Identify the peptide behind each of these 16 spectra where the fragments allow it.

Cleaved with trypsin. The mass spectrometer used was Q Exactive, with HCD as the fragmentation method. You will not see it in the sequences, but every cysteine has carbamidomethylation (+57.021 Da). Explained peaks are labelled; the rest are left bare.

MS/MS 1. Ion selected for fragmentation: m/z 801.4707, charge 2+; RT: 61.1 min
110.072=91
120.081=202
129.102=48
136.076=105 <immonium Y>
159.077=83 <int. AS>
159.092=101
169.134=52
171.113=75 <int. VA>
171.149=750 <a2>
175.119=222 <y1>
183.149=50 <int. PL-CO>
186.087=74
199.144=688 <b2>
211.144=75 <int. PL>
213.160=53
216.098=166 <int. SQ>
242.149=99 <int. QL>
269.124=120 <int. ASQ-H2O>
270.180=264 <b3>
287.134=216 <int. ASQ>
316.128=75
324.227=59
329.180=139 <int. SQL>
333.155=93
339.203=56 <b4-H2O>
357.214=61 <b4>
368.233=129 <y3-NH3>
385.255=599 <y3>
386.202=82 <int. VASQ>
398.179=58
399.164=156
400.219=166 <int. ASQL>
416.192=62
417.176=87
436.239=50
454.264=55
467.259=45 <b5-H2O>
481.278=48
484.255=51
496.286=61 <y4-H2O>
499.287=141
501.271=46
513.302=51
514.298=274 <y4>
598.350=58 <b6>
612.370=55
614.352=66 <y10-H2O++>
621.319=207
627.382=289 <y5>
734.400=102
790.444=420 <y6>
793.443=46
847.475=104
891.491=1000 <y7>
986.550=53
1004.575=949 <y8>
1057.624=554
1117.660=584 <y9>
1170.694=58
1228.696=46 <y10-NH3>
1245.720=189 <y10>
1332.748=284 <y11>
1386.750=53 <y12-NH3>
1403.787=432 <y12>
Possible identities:
* VVASQLLTYIEPLR	very high, 99%

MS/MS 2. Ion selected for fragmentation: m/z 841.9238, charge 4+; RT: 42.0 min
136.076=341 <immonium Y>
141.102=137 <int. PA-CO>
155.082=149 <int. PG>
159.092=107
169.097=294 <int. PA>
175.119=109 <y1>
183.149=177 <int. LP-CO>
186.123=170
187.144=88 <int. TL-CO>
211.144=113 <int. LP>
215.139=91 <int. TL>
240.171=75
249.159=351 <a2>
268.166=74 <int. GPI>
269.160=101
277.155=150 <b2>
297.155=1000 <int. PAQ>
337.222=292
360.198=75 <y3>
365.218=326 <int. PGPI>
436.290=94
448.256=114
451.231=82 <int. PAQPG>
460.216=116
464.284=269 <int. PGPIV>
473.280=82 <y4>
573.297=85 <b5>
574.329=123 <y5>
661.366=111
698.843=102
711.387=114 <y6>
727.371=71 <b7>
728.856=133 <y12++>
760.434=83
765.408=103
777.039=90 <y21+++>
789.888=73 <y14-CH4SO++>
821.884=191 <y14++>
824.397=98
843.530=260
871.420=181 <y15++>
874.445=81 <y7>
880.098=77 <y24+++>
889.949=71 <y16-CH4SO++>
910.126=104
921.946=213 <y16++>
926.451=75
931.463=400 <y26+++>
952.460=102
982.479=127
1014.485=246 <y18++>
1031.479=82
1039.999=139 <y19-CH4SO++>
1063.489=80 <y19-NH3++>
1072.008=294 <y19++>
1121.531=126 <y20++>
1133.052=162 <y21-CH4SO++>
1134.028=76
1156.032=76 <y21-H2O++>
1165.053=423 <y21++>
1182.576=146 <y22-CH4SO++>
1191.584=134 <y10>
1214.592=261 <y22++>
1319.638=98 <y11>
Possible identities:
* YLPAQPGPIVSVDGQTVGEHQGLM[Oxidation]YHTLGQR	very high, 99%

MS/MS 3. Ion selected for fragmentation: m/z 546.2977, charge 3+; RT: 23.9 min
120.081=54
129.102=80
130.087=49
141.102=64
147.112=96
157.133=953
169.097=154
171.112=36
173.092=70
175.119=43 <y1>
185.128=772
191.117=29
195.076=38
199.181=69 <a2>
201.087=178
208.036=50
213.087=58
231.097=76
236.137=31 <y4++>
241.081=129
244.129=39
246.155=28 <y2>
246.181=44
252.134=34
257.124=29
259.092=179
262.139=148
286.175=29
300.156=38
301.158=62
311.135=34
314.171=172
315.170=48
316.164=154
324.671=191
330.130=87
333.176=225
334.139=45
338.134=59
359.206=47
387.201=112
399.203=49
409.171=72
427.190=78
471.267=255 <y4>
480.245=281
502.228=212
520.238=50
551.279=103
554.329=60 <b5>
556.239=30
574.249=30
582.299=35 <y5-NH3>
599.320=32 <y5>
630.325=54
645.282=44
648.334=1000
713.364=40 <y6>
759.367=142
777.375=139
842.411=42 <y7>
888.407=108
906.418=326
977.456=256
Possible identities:
* LIQQAIQENQPQAR	high, 90%

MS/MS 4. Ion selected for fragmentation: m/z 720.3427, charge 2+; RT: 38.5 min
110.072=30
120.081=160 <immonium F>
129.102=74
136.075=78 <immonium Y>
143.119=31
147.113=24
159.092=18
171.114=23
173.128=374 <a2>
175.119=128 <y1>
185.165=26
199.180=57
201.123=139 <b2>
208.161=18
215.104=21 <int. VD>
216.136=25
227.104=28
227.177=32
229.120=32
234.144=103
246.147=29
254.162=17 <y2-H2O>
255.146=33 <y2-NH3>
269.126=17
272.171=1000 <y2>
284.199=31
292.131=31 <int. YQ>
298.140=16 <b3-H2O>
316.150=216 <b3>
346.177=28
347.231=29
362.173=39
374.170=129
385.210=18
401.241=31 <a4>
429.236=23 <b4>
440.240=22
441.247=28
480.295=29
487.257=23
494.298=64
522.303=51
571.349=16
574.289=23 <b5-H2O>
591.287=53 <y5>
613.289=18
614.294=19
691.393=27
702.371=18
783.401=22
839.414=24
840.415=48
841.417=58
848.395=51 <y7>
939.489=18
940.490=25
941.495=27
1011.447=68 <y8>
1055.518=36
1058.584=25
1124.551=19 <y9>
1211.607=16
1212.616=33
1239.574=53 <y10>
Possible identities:
* TVDLYQEGFDPR	very high, 99%

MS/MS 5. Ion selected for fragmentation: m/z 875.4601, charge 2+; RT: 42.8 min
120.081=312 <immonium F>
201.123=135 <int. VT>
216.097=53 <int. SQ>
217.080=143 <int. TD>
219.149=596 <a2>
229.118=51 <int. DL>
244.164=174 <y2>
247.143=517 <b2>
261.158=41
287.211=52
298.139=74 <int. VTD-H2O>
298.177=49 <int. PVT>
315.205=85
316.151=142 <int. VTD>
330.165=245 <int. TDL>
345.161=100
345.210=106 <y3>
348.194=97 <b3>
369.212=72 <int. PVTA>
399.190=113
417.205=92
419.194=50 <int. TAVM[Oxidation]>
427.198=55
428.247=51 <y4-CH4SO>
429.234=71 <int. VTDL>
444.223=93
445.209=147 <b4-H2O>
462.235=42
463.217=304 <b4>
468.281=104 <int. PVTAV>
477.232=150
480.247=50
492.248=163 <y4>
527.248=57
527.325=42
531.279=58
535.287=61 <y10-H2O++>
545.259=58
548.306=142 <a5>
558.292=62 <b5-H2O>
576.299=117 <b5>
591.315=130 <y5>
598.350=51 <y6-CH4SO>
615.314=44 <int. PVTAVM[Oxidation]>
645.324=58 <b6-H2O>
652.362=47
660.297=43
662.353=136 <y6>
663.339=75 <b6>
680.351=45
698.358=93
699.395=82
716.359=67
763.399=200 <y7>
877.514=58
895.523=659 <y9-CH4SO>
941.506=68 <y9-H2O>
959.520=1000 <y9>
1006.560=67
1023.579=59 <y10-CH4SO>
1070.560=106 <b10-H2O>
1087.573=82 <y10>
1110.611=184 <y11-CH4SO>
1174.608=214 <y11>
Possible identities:
* FVTDLSQPVTAVM[Oxidation]TPK	very high, 99%

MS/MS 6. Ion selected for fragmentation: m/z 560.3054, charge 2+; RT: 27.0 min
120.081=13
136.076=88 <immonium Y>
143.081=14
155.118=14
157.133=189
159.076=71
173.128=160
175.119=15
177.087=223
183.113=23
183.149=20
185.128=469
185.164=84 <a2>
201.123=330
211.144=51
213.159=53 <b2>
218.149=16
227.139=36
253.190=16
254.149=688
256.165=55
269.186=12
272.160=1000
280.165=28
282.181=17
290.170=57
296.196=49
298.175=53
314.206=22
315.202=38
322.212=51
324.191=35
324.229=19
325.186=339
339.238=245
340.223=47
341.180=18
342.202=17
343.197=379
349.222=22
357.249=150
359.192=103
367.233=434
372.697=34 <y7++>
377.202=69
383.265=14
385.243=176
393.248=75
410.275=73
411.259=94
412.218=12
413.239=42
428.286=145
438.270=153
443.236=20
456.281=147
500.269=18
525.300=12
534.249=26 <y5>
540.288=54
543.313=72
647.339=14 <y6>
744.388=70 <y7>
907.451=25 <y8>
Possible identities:
* VIYPINSADK	low, 45%
* VLYPINSADK	low, 45%

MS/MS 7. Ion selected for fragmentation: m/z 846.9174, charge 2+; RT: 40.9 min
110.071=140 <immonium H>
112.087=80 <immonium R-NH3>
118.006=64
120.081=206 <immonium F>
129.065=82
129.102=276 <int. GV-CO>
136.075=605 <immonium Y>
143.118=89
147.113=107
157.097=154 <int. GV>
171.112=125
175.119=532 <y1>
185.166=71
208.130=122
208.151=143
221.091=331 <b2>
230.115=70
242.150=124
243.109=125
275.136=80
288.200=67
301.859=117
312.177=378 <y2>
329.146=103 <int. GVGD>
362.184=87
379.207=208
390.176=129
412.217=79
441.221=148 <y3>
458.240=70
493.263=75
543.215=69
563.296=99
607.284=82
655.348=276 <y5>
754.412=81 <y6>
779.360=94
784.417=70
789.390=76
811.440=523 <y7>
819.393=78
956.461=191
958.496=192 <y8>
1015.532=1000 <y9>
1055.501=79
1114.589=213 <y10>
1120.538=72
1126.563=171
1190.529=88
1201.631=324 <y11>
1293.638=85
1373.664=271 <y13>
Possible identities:
* YGVGDSVGFGVTLEHR	very high, 99%

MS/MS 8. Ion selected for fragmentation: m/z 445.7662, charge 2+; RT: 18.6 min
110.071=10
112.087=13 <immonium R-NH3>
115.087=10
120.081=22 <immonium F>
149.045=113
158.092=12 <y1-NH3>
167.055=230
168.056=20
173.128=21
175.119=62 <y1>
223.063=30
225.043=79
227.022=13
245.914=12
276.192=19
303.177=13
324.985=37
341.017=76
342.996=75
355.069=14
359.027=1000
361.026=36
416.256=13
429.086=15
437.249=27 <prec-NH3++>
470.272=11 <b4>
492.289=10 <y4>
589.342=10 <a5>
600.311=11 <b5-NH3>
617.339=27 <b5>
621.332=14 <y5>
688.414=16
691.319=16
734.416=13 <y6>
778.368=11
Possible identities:
* RLEAFVR	high, 90%

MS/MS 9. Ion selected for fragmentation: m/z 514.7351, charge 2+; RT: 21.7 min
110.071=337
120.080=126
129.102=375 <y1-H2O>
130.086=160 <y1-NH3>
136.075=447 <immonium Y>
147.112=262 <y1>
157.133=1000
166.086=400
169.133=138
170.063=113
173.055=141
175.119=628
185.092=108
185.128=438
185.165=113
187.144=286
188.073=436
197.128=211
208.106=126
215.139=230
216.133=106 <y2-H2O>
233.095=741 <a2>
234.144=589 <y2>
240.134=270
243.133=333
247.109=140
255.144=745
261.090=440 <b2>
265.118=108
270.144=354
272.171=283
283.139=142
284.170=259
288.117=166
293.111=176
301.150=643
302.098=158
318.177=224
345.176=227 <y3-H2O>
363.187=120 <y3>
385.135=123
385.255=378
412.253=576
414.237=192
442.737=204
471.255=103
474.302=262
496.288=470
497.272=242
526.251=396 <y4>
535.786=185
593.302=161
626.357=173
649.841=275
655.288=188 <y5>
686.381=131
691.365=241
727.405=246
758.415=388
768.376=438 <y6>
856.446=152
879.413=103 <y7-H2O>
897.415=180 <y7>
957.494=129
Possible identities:
* MELEYESK	very high, 99%

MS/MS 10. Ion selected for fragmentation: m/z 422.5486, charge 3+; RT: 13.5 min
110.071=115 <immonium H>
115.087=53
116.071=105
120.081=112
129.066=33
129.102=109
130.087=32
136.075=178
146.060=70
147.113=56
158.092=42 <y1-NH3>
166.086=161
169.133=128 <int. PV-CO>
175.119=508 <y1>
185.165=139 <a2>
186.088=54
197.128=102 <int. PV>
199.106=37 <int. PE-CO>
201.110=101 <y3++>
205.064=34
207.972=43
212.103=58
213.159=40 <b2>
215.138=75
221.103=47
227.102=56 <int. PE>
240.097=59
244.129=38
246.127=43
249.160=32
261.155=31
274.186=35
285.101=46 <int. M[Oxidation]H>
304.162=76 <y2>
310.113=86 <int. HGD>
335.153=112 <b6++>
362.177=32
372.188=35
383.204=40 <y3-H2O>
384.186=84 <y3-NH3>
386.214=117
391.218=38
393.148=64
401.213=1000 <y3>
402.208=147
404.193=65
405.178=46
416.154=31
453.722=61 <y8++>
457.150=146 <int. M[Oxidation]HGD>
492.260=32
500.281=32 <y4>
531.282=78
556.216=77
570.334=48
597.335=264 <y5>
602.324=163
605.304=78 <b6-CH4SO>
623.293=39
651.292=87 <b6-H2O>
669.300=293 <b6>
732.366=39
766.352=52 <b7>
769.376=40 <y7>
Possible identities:
* LVM[Oxidation]HGDPVPER	very high, 99%

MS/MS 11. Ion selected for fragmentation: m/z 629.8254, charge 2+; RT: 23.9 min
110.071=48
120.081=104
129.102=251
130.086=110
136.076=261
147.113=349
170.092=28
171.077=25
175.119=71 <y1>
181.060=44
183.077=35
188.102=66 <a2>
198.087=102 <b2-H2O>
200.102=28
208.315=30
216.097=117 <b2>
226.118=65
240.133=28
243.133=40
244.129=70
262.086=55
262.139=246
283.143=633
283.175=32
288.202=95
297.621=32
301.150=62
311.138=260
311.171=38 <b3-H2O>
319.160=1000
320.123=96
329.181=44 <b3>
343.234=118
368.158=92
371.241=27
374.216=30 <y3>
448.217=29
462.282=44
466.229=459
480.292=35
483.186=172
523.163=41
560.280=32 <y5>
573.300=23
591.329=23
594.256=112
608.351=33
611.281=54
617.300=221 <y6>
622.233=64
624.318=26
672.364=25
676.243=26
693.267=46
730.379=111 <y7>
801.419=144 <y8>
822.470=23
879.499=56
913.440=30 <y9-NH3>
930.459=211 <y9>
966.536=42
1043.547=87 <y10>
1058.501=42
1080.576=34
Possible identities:
* NTIEALGGEAQR	very high, 99%

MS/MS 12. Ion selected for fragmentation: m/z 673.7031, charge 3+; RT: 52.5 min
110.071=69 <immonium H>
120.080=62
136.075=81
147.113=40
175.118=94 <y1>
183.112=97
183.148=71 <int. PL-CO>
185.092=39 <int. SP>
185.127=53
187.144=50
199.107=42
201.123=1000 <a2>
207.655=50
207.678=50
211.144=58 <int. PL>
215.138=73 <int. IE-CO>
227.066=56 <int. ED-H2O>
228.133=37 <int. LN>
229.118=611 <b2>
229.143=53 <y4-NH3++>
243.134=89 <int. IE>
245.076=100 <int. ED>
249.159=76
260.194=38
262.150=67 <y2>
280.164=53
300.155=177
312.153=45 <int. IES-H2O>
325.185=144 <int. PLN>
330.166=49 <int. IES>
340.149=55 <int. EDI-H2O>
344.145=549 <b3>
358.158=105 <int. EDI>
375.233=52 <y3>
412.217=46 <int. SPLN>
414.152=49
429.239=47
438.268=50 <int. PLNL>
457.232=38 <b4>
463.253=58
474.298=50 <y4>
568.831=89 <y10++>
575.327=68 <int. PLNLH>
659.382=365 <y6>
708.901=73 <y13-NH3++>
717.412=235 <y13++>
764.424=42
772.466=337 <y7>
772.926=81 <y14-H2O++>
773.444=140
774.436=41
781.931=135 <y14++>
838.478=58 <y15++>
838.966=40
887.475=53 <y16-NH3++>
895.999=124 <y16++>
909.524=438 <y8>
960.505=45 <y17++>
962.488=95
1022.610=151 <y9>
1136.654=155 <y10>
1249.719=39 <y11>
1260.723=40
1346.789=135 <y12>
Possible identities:
* VEDIESPLNLHLGQVISR	very high, 99%

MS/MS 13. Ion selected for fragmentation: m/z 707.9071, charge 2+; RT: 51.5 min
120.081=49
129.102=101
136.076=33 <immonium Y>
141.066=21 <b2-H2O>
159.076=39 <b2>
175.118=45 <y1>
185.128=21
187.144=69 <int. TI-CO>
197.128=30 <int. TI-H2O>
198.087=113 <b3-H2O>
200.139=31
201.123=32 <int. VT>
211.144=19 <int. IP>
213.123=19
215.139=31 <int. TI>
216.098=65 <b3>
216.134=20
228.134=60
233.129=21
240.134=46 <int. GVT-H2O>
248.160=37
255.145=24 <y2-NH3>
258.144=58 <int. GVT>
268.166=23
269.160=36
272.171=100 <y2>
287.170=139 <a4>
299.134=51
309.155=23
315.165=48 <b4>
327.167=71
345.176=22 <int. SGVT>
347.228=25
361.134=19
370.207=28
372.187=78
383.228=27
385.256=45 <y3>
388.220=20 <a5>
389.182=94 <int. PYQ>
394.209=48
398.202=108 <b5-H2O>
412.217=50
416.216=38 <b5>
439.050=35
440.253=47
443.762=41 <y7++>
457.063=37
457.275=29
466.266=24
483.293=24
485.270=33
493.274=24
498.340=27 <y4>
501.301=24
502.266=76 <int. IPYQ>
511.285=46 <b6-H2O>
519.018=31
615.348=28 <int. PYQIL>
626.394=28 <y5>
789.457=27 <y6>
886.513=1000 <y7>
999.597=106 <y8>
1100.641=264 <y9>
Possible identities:
* ASGVTIPYQILPR	very high, 99%

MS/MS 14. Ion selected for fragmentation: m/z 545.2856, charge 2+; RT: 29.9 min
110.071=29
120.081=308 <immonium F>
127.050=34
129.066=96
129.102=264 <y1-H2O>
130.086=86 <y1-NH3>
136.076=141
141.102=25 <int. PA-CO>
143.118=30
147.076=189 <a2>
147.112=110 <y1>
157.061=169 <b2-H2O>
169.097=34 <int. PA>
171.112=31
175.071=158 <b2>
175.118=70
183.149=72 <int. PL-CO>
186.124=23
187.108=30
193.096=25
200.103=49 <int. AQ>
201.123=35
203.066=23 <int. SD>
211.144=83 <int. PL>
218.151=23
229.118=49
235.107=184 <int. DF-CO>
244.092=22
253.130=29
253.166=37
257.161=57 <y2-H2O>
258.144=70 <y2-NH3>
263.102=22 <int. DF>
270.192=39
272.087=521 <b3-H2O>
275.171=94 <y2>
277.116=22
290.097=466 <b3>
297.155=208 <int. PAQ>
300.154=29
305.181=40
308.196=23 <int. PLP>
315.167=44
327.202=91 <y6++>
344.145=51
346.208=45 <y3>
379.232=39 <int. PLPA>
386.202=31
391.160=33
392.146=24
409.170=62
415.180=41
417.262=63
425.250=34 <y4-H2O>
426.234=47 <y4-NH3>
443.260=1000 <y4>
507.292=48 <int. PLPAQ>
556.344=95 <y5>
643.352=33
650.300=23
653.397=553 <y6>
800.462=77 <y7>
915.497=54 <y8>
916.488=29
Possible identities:
* SSDFPLPAQK	very high, 99%

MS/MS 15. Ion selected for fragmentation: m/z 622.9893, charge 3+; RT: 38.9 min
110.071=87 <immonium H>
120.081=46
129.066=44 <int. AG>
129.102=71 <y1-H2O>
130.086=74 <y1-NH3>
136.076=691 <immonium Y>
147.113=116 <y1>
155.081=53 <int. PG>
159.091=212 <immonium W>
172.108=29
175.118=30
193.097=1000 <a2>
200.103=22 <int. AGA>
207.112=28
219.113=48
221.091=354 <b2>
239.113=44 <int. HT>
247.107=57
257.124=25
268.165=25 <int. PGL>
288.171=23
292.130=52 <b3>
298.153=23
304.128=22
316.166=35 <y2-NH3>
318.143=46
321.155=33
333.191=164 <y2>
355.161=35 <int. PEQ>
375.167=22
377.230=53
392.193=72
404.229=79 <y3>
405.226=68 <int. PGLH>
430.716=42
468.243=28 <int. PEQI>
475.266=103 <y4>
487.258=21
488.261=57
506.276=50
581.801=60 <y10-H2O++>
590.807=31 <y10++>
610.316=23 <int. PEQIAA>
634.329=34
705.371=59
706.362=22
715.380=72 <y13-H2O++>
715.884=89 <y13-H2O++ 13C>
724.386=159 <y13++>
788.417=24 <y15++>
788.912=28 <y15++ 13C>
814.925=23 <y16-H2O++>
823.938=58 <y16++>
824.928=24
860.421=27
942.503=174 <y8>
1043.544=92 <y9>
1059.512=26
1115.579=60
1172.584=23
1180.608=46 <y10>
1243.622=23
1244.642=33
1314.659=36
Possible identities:
* GYAGAPGLHTPEQIAAWK	very high, 99%

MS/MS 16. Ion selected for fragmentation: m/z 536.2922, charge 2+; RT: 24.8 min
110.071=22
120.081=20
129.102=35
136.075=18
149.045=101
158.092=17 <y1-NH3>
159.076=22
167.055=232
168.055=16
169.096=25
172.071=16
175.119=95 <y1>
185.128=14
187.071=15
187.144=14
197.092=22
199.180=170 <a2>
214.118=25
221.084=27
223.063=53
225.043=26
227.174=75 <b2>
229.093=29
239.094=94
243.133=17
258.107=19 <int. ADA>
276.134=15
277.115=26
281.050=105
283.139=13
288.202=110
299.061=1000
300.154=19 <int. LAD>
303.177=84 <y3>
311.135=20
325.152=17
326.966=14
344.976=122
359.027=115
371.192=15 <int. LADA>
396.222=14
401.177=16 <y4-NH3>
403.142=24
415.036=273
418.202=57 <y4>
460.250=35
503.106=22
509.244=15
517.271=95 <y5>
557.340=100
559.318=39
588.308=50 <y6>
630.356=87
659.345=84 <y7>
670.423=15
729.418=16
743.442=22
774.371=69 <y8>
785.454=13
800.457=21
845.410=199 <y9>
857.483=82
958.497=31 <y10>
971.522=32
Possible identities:
* ILADAAVDAGR	very high, 99%